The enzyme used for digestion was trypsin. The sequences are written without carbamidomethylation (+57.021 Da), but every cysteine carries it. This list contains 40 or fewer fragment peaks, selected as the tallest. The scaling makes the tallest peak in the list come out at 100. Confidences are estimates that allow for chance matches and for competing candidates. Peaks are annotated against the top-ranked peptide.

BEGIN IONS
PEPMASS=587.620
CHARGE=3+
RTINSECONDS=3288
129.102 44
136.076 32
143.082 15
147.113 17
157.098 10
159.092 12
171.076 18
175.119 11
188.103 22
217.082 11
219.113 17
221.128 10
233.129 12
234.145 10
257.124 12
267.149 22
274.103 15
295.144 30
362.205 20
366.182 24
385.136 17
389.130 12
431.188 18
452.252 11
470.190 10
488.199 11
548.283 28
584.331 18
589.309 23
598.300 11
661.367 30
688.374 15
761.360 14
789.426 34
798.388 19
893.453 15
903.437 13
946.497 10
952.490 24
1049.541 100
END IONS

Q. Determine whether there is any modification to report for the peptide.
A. Negative.

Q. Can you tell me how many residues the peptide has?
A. 15 residues.

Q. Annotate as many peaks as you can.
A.
y1+ 147.113
y4+ 452.252
y5+ 589.309
y6+ 688.374
y7+ 789.426
y8+ 952.490
y9+ 1049.541
y1-H2O+ 129.102
a2+ 188.103
internal-FFA 366.182
internal-PYTVH 598.300
internal-PYTVHY 761.360
imm. Y 136.076

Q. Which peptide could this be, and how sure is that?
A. NTFFAMPYTVHYAAK [secure, 99%]

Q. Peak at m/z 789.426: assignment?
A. The annotation at m/z 789.426 is y7+, which stands for the last 7 residues (TVHYAAK), charge 1+.

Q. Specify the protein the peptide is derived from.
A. Presequence protease, mitochondrial (A0A3Q0KP01), residues 813 to 827; number of other genes with the same peptide: 1.

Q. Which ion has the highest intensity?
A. The ion y9+ gives the peak at m/z 1049.541; it corresponds to the last 9 residues (PYTVHYAAK), charge 1+.

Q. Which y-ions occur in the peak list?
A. y1, y4, y5, y6, y7, y8 and y9.